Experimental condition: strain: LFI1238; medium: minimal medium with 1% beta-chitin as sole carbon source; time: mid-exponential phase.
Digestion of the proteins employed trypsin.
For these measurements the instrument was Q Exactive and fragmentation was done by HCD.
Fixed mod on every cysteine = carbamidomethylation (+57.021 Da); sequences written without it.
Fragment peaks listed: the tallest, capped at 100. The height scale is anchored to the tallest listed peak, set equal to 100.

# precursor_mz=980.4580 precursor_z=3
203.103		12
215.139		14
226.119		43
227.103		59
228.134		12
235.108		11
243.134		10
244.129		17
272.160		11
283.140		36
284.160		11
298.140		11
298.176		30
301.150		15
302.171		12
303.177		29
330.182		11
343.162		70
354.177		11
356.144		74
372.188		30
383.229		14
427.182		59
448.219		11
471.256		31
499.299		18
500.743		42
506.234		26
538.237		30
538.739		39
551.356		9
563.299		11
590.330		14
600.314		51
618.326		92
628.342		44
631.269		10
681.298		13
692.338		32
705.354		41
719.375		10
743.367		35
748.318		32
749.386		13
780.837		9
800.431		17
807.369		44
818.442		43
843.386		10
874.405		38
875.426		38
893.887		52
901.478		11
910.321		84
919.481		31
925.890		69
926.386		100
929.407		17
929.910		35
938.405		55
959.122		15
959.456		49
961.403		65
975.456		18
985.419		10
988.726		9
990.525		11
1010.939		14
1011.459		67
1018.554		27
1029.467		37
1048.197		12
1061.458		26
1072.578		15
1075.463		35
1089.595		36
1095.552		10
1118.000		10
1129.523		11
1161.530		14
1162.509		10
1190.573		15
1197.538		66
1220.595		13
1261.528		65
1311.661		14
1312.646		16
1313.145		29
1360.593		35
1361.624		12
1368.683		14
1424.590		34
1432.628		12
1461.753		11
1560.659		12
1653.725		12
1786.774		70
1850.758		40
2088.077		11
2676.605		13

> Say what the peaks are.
{"303.18": "y2 +QR", "563.30": "y4 +M(+15.99)I", "692.34": "y5 +E", "807.37": "y6 +D", "938.41": "y7 +M", "1075.46": "y8 +H", "538.24": "y8(2+)", "1261.53": "y10 +GE", "631.27": "y10(2+)", "1424.59": "y11 +Y", "748.32": "y12(2+) +A", "1850.76": "y15 +PEE", "925.89": "y15(2+)", "961.40": "y16(2+) +A", "1010.94": "y17(2+) +V", "1061.46": "y18(2+) +T", "1118.00": "y19(2+) +I", "1161.53": "y20(2+) +S", "228.13": "b3 +VAG", "343.16": "b4 +D", "471.26": "b5 +K", "618.33": "b6 +F", "705.35": "b7 +S", "818.44": "b8 +I", "919.48": "b9 +T", "1018.55": "b10 +V", "1089.60": "b11 +A", "499.30": "y4-CH4SO", "628.34": "y5-CH4SO", "743.37": "y6-CH4SO", "874.41": "y7-CH4SO", "1011.46": "y8-CH4SO", "506.23": "y8-CH4SO(2+)", "1360.59": "y11-CH4SO", "1786.77": "y15-CH4SO", "893.89": "y15-CH4SO(2+)", "929.41": "y16-CH4SO(2+)", "1029.47": "y18-CH4SO(2+)", "1129.52": "y20-CH4SO(2+)", "600.31": "b6-H2O", "301.15": "b6-NH3(2+)", "800.43": "b8-H2O", "901.48": "b9-H2O", "1072.58": "b11-NH3", "749.39": "b15-H2O(2+)", "590.33": "a6", "959.12": "p-CH4SO(3+)", "272.16": "internal TVA", "284.16": "internal SIT-H2O", "298.14": "internal APE", "302.17": "internal SIT", "356.14": "internal PEE", "372.19": "internal AGDK", "427.18": "internal APEE", "448.22": "internal GDKF", "538.74": "y8(2+) iso1", "926.39": "y15(2+) iso1", "929.91": "y16-CH4SO(2+) iso1"}

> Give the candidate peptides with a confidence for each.
VAGDKFSITVAPEEAYGEHMDEM(+15.99)IQR, probability 0.99

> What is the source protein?
Peptidyl-prolyl cis-trans isomerase (slyD, B6EPN3), residues 53 to 78.

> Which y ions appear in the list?
y2, y4, y5, y6, y7, y8, y10, y11, y12, y15, y16, y17, y18, y19 and y20.

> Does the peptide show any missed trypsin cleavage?
Missed cleavage count: 1; located after K5.

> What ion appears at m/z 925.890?
m/z 925.890 = y15(2+); the last 15 residues (PEEAYGEHMDEMIQR), charge 2+.